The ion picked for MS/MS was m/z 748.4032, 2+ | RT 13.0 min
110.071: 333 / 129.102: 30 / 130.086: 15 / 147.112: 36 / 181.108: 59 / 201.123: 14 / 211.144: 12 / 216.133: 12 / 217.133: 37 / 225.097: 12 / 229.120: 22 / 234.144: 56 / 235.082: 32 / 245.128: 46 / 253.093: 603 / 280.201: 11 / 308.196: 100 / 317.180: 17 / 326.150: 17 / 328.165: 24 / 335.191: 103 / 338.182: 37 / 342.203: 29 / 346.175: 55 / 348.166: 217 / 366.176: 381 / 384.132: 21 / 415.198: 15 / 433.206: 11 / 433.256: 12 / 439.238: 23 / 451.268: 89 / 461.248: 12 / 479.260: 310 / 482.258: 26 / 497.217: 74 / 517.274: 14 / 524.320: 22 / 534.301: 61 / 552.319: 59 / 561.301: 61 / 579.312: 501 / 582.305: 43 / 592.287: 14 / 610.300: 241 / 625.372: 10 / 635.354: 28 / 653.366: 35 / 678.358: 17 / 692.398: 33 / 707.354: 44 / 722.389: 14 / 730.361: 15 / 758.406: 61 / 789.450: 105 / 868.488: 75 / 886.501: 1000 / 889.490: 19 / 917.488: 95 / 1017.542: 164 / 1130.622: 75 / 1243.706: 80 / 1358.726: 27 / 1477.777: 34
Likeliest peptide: HDIIMPPLPFTSK
Assignment confidence: 99%
Chemical formula: C70H110N16O18S
Theoretical neutral mass: 1494.7905 Da
Intensity explained: 92%
Backbone bonds with an ion: 12 of 12
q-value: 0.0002
Measured neutral mass: 1494.792 Da
Assignments: 147.112 = y1+, 234.144 = y2+, 335.191 = y3+, 482.258 = y4+, 579.312 = y5+, 692.398 = y6+, 789.450 = y7+, 886.501 = y8+, 1017.542 = y9+, 1130.622 = y10+, 1243.706 = y11+, 1358.726 = y12+, 253.093 = b2+, 366.176 = b3+, 479.260 = b4+, 610.300 = b5+, 707.354 = b6+, 917.488 = b8+, 129.102 = y1-H2O+, 130.086 = y1-NH3+, 216.133 = y2-H2O+, 317.180 = y3-H2O+, 561.301 = y5-H2O+, 868.488 = y8-H2O+, 235.082 = b2-H2O+, 348.166 = b3-H2O+, 461.248 = b4-H2O+, 592.287 = b5-H2O+, 225.097 = a2+, 338.182 = a3+, 451.268 = a4+, 582.305 = a5+, 889.490 = a8+, 201.123 = int DI-CO, 211.144 = int PL, 217.133 = int PF-CO, 229.120 = int DI, 245.128 = int PF, 308.196 = int PPL, 326.150 = int MPP, 328.165 = int PFT-H2O, 342.203 = int DII, 346.175 = int PFT, 433.206 = int PFTS, 439.238 = int IMPP, 552.319 = int PPLPF, 653.366 = int PPLPFT, 110.071 = imm H

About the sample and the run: Digested with trypsin. Spectra were acquired on Orbitrap Fusion Lumos.